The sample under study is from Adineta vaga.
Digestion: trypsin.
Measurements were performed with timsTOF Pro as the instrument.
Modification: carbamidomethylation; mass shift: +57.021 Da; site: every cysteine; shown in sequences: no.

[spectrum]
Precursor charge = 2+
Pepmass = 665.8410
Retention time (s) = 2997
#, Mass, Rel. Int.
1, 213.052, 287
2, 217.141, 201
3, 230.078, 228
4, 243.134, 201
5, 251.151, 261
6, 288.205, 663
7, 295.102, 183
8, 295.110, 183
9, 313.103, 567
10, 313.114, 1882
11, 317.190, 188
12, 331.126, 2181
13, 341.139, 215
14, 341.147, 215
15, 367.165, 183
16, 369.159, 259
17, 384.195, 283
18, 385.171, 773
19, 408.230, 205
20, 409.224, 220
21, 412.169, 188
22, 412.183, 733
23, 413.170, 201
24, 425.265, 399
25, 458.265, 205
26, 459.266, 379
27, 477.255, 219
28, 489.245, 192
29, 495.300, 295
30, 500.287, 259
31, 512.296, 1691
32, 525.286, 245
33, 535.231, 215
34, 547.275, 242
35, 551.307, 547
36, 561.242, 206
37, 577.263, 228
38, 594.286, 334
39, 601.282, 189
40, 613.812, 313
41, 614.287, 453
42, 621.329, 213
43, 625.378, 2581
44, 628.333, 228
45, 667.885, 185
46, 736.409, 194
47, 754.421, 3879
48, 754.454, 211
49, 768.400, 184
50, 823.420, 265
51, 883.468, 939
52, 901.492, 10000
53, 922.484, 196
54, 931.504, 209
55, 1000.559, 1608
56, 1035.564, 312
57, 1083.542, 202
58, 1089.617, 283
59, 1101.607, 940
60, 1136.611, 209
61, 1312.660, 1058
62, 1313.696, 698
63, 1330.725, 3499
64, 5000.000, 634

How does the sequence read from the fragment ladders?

Precursor m/z 665.8410 at 2+ works out to 1329.667 Da neutral mass.

y ladder as read from the C-terminus, with water plus a proton (19.018) as the base:
y2 288.205: +269.187 = maybe L/I + R; order not shown
y3 425.265: +137.060 = H
y4 512.296: +87.031 = S
y5 625.378: +113.082 = L/I
y6 754.421: +129.043 = E
y7 901.492: +147.071 = F
y8 1000.559: +99.067 = V
y9 1101.607: +101.048 = T
Difference between MH+ and the last y ion: 229.07 = maybe D + N; order not shown

The b-ion series, read from the N-terminus, with a start of 1.007 (one proton):
b2 230.078: +229.071 = maybe D + N; order not shown
b3 331.126: +101.048 = T
b5 577.263: +246.137 = maybe F + V; order not shown

Combined: <gap 229.071>TVFELSH<gap 269.187>. These steps give only the mass of each gap. Leu and Ile weigh the same, so both are written L.

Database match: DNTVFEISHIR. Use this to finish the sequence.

Gap 229.071 -> DN (229.070)
Gap 269.187 -> IR (269.185)
Peptide mass: 1329.668 Da (calculated).

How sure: 0.99
Fragment annotation: 288.21 y2, 425.27 y3, 512.30 y4, 625.38 y5, 754.42 y6, 901.49 y7, 1000.56 y8, 1101.61 y9, 551.31 y9(2+), 230.08 b2, 331.13 b3, 577.26 b5, 736.41 y6-18, 213.05 b2-17, 313.11 b3-18, 412.18 b4-18, 413.17 b4-17, 243.13 EI internal, 251.15 HI internal